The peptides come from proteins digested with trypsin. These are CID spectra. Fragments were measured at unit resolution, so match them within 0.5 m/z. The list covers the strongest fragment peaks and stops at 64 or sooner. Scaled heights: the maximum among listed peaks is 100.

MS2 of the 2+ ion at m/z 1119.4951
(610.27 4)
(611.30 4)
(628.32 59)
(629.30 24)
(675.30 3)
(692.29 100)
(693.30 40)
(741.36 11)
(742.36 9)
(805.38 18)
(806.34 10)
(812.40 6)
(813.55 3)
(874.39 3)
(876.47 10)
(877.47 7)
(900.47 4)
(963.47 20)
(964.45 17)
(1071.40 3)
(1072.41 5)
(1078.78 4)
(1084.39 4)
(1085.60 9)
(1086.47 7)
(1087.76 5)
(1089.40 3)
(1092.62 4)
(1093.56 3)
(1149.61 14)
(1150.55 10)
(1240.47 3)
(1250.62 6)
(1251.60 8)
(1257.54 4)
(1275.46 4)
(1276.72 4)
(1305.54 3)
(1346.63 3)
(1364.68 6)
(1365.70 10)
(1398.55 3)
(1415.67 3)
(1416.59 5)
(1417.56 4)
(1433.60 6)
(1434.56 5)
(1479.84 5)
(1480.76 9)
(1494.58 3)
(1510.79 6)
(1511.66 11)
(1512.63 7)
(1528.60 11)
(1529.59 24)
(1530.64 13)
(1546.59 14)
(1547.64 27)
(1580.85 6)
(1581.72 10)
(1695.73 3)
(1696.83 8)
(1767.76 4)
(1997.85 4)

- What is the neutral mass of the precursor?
  With 1.00728 as the proton mass, (m/z − 1.00728) × 2 = 2236.976 Da.

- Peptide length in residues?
  21 residues long.

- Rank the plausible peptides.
  LQDDADTDNTGESALPTM(+15.99)TAR - 99%

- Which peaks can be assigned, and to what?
  675.30 y6-17; 692.29 y6; 693.30 y6 M+1; 741.36 b7-18; 805.38 y7; 806.34 y7 M+1; 874.39 b8; 876.47 y8; 877.47 y8 M+1; 963.47 y9; 1071.40 b10-18; 1072.41 b10-17; 1089.40 b10; 1092.62 y10; 1093.56 y10 M+1; 1149.61 y11; 1150.55 y11 M+1; 1250.62 y12; 1257.54 b12-18; 1275.46 b12; 1346.63 y13-18; 1364.68 y13; 1415.67 b14-18; 1416.59 b14-17; 1417.56 b14-17 M+1; 1433.60 b14; 1434.56 b14 M+1; 1528.60 b15-18; 1529.59 b15-17; 1530.64 b15-17 M+1; 1546.59 b15; 1695.73 y16